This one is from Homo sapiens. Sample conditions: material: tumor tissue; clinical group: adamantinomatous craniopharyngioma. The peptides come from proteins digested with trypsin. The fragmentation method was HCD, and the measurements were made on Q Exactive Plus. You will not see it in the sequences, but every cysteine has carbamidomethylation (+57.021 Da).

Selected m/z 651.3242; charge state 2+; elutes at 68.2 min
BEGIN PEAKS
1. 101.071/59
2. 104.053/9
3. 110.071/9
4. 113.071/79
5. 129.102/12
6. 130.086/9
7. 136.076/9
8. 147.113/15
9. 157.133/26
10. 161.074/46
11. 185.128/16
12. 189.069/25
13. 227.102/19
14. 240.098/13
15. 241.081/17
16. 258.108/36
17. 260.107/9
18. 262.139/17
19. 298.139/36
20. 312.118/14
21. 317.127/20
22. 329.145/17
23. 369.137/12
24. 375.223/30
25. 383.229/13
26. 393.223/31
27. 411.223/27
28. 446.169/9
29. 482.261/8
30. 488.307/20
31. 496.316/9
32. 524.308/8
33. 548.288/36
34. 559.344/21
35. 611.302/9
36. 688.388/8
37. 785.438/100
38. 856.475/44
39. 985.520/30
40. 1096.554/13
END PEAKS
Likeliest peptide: GMQEAPEAILS[Formyl]K [very likely, 90%]
PTMs: formylation on S11
Formula: C55H92N14O20S
Precursor error: +0.4 ppm
Backbone bonds with an ion: 10 of 11
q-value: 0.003
Taxon: Homo sapiens
Precursor neutral mass: 1300.634 Da
Residues the ladder does not order: G1-M2
Explained peaks: 101.071 is imm Q, 104.053 is imm M, 129.102 is y1-18, 130.086 is y1-17, 147.113 is y1, 157.133 is int AI-28, 161.074 is a2, 185.128 is int AI, 189.069 is b2, 227.102 is int PE, 240.098 is int QE-18, 258.108 is int QE, 260.107 is int MQ, 262.139 is y2, 298.139 is int EAP, 317.127 is b3, 329.145 is int QEA, 375.223 is y3, 393.223 is y7^2+, 411.223 is int PEAI, 446.169 is b4, 488.307 is y4, 524.308 is int PEAIL, 548.288 is y10-18^2+, 559.344 is y5, 688.388 is y6, 785.438 is y7, 856.475 is y8, 985.520 is y9, 1096.554 is y10-17